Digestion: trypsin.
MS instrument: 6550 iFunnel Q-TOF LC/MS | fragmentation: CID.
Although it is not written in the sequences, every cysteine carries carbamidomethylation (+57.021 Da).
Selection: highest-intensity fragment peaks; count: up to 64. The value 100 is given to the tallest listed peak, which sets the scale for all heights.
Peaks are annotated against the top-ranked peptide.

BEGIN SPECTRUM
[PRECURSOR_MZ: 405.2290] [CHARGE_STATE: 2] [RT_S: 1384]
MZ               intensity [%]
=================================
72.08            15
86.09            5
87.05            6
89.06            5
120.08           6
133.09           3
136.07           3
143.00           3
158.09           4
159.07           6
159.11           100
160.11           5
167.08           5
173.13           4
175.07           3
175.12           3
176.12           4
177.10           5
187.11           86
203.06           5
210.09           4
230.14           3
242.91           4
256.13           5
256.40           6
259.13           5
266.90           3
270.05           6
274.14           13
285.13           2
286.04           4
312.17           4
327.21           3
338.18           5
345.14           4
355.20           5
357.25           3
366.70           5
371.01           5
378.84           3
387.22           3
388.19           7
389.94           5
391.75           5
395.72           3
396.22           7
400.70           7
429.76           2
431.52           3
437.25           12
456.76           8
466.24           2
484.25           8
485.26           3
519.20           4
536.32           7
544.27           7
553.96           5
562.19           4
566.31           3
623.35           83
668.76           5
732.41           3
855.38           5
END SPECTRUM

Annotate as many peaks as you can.
175.12 y1 | 338.18 y2 | 437.25 y3 | 536.32 y4 | 623.35 y5 | 187.11 b2 | 274.14 b3 | 256.13 b3-H2O | 355.20 b4-H2O | 159.11 a2 | 396.22 parent-H2O++ | 72.08 imm V | 136.07 imm Y

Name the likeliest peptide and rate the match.
SVSVVYR (0.99)

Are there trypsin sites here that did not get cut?
None.

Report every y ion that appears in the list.
y1, y2, y3, y4 and y5.

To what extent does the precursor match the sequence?
The m/z should be 405.2294 in theory, so the error is -1.1 ppm.

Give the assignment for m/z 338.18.
What appears at m/z 338.18 is y2, namely the last 2 residues (YR), charge 1+.